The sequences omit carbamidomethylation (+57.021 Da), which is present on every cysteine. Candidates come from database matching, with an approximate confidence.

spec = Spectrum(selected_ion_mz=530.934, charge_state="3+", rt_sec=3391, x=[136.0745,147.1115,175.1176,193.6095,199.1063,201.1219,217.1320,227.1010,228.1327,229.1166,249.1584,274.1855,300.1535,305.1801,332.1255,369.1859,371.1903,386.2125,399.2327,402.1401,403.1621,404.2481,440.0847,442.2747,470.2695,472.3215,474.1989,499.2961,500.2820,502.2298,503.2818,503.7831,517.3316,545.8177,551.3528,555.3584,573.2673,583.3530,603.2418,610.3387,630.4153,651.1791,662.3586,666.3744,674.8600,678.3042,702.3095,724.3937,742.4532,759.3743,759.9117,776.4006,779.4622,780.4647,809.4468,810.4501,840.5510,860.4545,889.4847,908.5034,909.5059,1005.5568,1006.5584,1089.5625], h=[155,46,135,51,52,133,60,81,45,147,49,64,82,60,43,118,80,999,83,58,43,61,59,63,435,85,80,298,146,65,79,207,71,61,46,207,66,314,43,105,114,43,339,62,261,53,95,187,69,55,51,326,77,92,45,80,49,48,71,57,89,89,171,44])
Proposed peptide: VEAAMAELNYIPNR (0.99)
Explained intensity: 44%
Backbone bonds with an ion: 11 of 13
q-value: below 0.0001
Neutral mass: 1589.780 Da
Stretches of unproven order: V1-E2, P12-N13
What each peak is: {"immonium Y": 136.0745, "y1": 175.1176, "y3^2+": 193.6095, "a2": 201.1219, "int LN": 228.1327, "b2": 229.1166, "b3": 300.1535, "int MAE": 332.1255, "y3-NH3": 369.1859, "b4": 371.1903, "y3": 386.2125, "int EAAM": 403.1621, "y4": 499.2961, "b5": 502.2298, "b6": 573.2673, "y5": 662.3586, "b7": 702.3095, "y6-NH3": 759.3743, "y6": 776.4006, "y7": 889.4847, "y9": 1089.5625}

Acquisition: Proteins were digested with trypsin. The fragmentation method was HCD, and the measurements were made on Orbitrap Fusion Lumos.